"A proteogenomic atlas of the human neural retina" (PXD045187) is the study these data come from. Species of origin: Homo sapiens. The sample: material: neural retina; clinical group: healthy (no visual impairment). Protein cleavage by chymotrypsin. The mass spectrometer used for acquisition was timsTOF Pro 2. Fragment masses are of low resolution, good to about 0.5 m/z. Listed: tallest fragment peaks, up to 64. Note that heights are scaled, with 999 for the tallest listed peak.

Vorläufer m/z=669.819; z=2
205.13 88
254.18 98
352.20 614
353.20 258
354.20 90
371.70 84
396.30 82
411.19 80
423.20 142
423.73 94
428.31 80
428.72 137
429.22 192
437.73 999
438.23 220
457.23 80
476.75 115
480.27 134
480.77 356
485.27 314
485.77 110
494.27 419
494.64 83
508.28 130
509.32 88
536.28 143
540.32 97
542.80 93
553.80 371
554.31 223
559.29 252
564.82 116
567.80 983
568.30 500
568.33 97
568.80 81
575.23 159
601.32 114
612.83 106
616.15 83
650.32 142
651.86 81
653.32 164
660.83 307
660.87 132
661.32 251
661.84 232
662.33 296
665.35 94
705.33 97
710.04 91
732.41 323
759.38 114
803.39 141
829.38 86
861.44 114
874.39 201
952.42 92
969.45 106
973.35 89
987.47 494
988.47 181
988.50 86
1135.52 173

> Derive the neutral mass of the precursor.
(m/z − 1.00728) × 2 = 1337.623 Da.

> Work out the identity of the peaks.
{"205.13": "y1", "352.20": "y2", "423.20": "b5", "437.73": "b9²⁺", "494.27": "b10²⁺", "536.28": "b6", "567.80": "b11²⁺", "612.83": "y11²⁺", "650.32": "b7", "660.83": "precursor-H2O²⁺", "803.39": "y6", "874.39": "b9", "969.45": "b10-H2O", "987.47": "b10", "988.47": "b10 iso1"}

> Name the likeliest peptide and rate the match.
  NGGGHINHSIFW [0.99]

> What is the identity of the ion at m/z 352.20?
m/z 352.20 is y2: the last 2 residues (FW), charge 1+.

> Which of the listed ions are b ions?
b5, b6, b7, b9, b10 and b11.

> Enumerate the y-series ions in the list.
y1, y2, y6 and y11.

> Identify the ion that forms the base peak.
m/z 437.73 represents b9²⁺, namely the first 9 residues (NGGGHINHS), charge 2+.